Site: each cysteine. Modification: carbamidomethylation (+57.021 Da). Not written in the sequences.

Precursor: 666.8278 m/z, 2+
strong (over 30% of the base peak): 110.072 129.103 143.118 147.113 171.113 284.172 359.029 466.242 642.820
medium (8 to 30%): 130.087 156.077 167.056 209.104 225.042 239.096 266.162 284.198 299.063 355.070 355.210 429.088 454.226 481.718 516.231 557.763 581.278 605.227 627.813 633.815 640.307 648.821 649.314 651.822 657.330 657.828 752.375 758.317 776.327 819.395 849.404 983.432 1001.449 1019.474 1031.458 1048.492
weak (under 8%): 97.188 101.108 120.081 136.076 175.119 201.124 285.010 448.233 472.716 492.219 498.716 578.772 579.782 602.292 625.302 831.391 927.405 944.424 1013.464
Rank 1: unknown
Neutral mass: 1331.641 Da

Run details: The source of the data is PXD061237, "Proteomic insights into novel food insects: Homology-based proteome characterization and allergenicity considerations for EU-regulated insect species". Six edible insect species were profiled by nanoflow LC-MS/MS to build homology-based protein databases and detect allergens. The design compares species rather than treatments. Recorded for this sample: material: dried whole insect powder. The digestion used trypsin. Data were collected on Q Exactive HF.